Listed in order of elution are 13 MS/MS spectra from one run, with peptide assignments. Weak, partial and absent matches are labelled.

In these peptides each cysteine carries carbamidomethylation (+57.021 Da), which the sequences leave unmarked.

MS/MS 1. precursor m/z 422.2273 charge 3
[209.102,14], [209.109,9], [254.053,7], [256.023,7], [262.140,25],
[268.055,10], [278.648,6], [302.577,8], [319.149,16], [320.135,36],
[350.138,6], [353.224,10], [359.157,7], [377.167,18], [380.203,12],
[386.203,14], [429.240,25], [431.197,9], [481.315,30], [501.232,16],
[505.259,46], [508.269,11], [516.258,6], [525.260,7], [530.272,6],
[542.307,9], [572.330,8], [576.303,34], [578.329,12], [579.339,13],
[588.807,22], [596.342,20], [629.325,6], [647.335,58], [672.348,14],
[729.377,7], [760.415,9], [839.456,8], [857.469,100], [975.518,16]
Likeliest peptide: AQAHPLAAKDDK
Assignment confidence: almost certain, 99%
Chemical formula: C54H89N17O18
Organism: Caulobacter vibrioides
Measured neutral mass: 1263.660 Da
Fragment assignments:
262.140  y2
377.167  y3
576.303  y5
647.335  y6
857.469  y8
429.240  y8++
505.259  b5
760.415  b8
359.157  y3-H2O
629.325  y6-H2O
839.456  y8-H2O
588.807  y11-NH3++
672.348  b7-NH3
209.102  AH internal
386.203  AAKD internal
481.315  PLAAK internal
596.342  PLAAKD internal

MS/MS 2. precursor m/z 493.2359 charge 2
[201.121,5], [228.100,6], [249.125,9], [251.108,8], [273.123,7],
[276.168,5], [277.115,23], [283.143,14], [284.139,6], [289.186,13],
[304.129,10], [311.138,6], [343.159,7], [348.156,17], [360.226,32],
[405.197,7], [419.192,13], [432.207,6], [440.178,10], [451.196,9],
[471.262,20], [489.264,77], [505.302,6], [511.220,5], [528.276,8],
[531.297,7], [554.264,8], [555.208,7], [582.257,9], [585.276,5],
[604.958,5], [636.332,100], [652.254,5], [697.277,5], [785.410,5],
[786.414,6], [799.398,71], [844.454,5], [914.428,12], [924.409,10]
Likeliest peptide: ADYFEAAAK
Assignment confidence: almost certain, 99%
Chemical formula: C45H64N10O15
Organism: Caulobacter vibrioides
Measured neutral mass: 984.457 Da
Fragment assignments:
289.186  y3
360.226  y4
489.264  y5
636.332  y6
799.398  y7
914.428  y8
697.277  b6
201.121  y2-NH3
471.262  y5-H2O
249.125  FE-CO internal
277.115  FE internal
283.143  YF-CO internal
311.138  YF internal
343.159  EAAA internal
348.156  FEA internal
419.192  FEAA internal
440.178  YFE internal
511.220  YFEA internal
555.208  DYFE internal

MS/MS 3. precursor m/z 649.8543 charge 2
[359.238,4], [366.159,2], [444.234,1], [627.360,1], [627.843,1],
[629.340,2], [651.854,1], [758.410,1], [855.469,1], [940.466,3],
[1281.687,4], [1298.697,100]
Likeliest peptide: WTRPNGLDIAR
Assignment confidence: highly likely, 90%
Chemical formula: C57H91N19O16
Organism: Caulobacter vibrioides
Measured neutral mass: 1297.694 Da
Fragment assignments:
359.238  y3
758.410  y7
855.469  y8
444.234  b3
940.466  b8
1298.697  precursor

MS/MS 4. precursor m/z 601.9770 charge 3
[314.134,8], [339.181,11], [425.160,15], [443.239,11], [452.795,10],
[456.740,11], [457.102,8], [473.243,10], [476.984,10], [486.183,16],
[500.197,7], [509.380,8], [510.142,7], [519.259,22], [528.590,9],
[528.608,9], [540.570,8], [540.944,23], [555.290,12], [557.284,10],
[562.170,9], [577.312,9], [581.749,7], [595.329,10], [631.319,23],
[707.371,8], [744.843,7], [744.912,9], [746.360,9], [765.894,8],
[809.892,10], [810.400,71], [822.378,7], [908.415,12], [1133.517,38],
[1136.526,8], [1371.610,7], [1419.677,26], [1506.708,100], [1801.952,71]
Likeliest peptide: ALLSSAKPESSVDEGWK
Assignment confidence: highly likely, 90%
Chemical formula: C79H126N20O28
Organism: Caulobacter vibrioides
Measured neutral mass: 1802.909 Da
Fragment assignments:
519.259  y4
1133.517  y10
631.319  y11++
1419.677  y13
1506.708  y14
810.400  y15++
744.843  y14-H2O++
577.312  b12-NH3++
314.134  PES internal

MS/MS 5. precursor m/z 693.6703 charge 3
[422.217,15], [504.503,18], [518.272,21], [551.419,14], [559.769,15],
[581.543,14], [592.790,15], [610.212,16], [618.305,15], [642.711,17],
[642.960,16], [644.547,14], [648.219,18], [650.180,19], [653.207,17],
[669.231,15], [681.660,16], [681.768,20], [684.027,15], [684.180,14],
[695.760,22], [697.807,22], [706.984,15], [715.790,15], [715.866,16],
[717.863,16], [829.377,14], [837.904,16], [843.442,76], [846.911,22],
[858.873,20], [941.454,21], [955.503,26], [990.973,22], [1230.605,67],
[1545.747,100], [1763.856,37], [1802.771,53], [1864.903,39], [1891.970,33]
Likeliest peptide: VDTAFDTVIENCAASRPGR
Assignment confidence: highly likely, 90%
Chemical formula: C86H139N27O31S
Organism: Caulobacter vibrioides
Measured neutral mass: 2077.989 Da
Fragment assignments:
1230.605  y11
715.866  y13++
1545.747  y14
846.911  y15++
1763.856  y16
1864.903  y17
837.904  y15-H2O++

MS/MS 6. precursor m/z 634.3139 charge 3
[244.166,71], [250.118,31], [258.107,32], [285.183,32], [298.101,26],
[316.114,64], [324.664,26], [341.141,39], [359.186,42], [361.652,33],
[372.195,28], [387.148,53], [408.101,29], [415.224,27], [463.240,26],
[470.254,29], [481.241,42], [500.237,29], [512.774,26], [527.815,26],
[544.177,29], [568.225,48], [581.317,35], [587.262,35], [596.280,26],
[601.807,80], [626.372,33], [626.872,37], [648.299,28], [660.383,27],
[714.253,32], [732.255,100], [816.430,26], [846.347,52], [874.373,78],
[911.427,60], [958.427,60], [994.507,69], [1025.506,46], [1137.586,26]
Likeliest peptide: TVEDAALLLTSM(ox)SGHDPK
Assignment confidence: about even, 60%
Measured neutral mass: 1899.920 Da
Fragment assignments:
244.166  y2
359.186  y3
874.373  y8
587.262  b6
911.427  y9-CH4SO
1137.586  y11-CH4SO

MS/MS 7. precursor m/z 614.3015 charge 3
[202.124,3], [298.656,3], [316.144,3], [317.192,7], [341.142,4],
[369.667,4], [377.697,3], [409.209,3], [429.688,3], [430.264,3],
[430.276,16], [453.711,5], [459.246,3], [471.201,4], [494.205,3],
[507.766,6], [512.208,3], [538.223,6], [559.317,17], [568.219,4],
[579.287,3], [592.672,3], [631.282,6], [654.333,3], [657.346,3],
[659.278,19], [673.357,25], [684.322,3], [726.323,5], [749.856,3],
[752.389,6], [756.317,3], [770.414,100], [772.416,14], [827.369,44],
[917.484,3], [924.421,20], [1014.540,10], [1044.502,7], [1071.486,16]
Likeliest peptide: LQTAEAREAFMAFAER
Assignment confidence: less likely, 25%
Measured neutral mass: 1839.883 Da
Fragment assignments:
1071.486  y9
749.856  y13++
770.414  b7

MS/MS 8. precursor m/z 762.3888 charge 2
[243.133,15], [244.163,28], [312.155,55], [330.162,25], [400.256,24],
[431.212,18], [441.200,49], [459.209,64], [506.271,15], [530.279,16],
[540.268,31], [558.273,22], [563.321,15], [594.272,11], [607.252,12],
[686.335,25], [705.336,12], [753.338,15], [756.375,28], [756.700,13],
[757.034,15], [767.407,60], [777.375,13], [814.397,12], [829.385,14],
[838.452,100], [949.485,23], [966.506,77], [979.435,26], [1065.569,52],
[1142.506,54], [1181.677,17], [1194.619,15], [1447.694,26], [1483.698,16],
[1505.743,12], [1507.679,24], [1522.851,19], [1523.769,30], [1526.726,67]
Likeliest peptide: ESLEVQAGFYGVPK
Assignment confidence: almost certain, 99%
Chemical formula: C70H106N16O22
Organism: Caulobacter vibrioides
Measured neutral mass: 1522.763 Da
Fragment assignments:
244.163  y2
400.256  y4
563.321  y5
767.407  y7
838.452  y8
966.506  y9
1065.569  y10
1194.619  y11
330.162  b3
459.209  b4
558.273  b5
686.335  b6
814.397  b8
949.485  y9-NH3
312.155  b3-H2O
441.200  b4-H2O
540.268  b5-H2O
431.212  a4
530.279  a5
1523.769  precursor
243.133  LE internal

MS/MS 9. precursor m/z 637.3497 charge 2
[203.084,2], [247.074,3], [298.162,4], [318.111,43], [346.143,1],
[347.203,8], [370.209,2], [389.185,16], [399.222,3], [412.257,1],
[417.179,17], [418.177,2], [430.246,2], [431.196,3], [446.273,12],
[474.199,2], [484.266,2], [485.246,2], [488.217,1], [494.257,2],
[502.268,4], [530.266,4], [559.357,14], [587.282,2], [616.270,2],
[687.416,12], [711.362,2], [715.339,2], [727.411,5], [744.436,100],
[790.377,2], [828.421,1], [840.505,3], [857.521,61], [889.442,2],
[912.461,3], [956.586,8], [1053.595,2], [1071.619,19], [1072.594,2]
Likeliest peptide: AMDVIGQLVATR
Assignment confidence: almost certain, 99%
Chemical formula: C54H96N16O17S
Organism: Caulobacter vibrioides
Measured neutral mass: 1272.685 Da
Fragment assignments:
347.203  y3
446.273  y4
559.357  y5
687.416  y6
744.436  y7
857.521  y8
956.586  y9
1071.619  y10
203.084  b2
318.111  b3
417.179  b4
530.266  b5
587.282  b6
715.339  b7
828.421  b8
727.411  y7-NH3
840.505  y8-NH3
1053.595  y10-H2O
389.185  a4
502.268  a5
247.074  MD internal
346.143  MDV internal
412.257  IGQL internal

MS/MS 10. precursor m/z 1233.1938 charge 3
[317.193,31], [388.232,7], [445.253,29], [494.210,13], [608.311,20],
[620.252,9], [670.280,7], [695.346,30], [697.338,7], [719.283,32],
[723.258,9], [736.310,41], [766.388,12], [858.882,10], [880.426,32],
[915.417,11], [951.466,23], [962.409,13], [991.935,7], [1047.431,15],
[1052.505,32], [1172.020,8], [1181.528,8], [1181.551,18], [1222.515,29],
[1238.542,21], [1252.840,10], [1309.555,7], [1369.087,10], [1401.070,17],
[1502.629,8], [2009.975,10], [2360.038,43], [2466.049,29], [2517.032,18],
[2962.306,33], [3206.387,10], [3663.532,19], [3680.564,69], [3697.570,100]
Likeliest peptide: YGCIGNAPENFDPNDGFLEQDYETANASYGAAAR
Assignment confidence: highly likely, 90%
Chemical formula: C159H225N43O58S
Organism: Caulobacter vibrioides
Measured neutral mass: 3696.560 Da
Fragment assignments:
317.193  y3
388.232  y4
445.253  y5
608.311  y6
695.346  y7
766.388  y8
880.426  y9
951.466  y10
1052.505  y11
1181.551  y12
858.882  y16++
915.417  y17++
2360.038  y22
2962.306  y27
494.210  b4
736.310  b7
962.409  b9
2517.032  b22
1172.020  y22-NH3++
719.283  b7-NH3
3697.570  precursor

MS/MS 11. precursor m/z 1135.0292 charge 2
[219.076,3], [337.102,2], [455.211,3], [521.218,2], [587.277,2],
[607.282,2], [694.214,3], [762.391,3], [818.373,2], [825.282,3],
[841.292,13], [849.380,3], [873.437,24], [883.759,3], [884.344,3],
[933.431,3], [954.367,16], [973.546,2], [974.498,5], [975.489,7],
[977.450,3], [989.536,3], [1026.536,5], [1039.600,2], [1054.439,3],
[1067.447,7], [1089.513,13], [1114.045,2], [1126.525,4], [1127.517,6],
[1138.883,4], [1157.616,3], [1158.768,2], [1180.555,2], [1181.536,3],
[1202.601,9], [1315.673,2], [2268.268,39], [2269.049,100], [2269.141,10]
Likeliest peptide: AM(ox)AECDFILIDTPGGDSAITR
Assignment confidence: highly likely, 90%
Chemical formula: C95H153N25O35S2
Organism: Caulobacter vibrioides
Measured neutral mass: 2268.044 Da
Fragment assignments:
873.437  y9
974.498  y10
1089.513  y11
1202.601  y12
1315.673  y13
219.076  b2
694.214  b6
841.292  b7
954.367  b8
1067.447  b9
1180.555  b10
1126.525  precursor-NH3++
2269.049  precursor

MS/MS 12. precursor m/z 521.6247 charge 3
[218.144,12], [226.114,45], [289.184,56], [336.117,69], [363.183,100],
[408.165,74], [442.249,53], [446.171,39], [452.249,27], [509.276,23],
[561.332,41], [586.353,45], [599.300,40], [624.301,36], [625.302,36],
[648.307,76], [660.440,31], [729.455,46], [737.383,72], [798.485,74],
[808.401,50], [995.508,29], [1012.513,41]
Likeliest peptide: VLPGALFGALDGYAAK
Assignment confidence: highly likely, 90%
Chemical formula: C74H115N17O20
Organism: Caulobacter vibrioides
Measured neutral mass: 1561.852 Da
Fragment assignments:
289.184  y3
452.249  y4
509.276  y5
624.301  y6
737.383  y7
1012.513  y10
336.117  DGY internal

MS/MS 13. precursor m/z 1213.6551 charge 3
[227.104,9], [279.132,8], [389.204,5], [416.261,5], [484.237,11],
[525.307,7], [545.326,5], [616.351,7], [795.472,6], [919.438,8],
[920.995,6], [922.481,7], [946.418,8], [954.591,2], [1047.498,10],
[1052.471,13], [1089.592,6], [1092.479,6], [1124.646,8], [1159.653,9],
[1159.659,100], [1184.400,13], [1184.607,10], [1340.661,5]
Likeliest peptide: TPIAAAPVAPEALAADAPEVLPDDALPPPPQVQGALR
Assignment confidence: about even, 60%
Measured neutral mass: 3637.943 Da
Fragment assignments:
416.261  y4
1159.659  y11
525.307  b6
1089.592  b12
227.104  PE internal

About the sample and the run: Organism: Caulobacter vibrioides NA1000. Peptides were generated by digestion with trypsin. The instrument in this experiment was timsTOF Pro.